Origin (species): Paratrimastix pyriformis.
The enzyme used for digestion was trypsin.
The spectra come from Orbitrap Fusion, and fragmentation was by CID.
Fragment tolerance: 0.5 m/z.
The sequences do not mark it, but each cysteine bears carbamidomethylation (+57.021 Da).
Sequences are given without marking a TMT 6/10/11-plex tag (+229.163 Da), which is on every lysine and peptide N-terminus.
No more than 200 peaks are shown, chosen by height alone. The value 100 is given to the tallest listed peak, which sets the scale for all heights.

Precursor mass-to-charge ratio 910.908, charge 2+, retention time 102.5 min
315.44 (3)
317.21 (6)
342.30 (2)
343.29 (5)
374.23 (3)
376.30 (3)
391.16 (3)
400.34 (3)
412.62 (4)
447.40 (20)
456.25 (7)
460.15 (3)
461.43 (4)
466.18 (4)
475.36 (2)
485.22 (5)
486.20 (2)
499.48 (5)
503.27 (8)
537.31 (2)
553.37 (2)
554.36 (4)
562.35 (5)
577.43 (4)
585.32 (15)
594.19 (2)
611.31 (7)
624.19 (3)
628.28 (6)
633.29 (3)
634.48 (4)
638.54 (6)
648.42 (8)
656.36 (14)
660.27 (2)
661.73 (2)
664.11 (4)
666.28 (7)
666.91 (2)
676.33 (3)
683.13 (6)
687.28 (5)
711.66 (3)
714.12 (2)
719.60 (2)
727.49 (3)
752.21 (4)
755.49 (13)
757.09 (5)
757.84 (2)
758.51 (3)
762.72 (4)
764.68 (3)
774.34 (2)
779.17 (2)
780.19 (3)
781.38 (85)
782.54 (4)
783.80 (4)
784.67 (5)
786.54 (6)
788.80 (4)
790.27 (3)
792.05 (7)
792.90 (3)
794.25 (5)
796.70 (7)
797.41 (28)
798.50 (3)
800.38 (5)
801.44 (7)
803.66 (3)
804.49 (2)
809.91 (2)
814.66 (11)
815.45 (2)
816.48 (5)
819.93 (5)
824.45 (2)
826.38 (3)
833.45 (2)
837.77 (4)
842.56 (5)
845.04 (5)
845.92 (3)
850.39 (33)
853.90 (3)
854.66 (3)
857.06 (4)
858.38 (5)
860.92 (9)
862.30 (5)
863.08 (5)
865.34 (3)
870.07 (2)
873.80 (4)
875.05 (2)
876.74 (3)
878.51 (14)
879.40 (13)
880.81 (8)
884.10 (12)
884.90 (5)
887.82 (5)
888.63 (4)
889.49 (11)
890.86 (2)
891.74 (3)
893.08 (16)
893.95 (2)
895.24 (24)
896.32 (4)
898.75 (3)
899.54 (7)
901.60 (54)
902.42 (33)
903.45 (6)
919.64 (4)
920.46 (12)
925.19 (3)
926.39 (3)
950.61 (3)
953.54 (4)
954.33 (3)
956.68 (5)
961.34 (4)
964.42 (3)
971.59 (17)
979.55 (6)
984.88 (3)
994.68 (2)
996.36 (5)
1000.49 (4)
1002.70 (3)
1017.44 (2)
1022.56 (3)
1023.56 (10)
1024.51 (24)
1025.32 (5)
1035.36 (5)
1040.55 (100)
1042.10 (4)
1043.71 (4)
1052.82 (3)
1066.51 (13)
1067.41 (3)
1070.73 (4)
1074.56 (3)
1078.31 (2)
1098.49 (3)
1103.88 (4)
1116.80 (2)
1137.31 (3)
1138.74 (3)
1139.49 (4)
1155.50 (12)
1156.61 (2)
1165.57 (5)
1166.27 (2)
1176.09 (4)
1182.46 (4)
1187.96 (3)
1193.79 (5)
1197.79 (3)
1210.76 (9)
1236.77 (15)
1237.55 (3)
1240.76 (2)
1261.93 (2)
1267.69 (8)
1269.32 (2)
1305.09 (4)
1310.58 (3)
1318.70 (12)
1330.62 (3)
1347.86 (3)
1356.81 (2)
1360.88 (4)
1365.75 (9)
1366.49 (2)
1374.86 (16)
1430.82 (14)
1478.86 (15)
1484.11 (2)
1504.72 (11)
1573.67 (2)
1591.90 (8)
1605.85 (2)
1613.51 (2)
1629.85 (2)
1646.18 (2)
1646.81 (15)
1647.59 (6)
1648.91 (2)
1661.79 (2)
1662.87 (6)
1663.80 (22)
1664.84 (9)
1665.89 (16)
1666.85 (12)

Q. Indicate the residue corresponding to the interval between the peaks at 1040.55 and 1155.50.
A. A difference of 114.95 is observed; it matches aspartate (D), residue mass 115.03.

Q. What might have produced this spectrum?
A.
* SWYDNEWGYSER | firm

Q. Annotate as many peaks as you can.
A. 554.36 [y4], 611.31 [y5], 797.41 [y6], 1040.55 [y8], 1155.50 [y9], 1318.70 [y10], 1504.72 [y11], 317.21 [b1], 503.27 [b2], 781.38 [b4], 895.24 [b5], 1024.51 [b6], 1210.76 [b7], 1267.69 [b8], 1430.82 [b9], 1646.81 [b11], 1023.56 [y8-NH3], 648.42 [b3-H2O], 878.51 [b5-NH3], 475.36 [a2], 901.60 [precursor-H2O++], 782.54 [b4 13C], 798.50 [y6 13C], 896.32 [b5 13C], 1025.32 [b6 13C], 1156.61 [y9 13C]

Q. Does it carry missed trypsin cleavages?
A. No missed cleavages.

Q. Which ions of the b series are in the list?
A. b1, b2, b4, b5, b6, b7, b8, b9 and b11.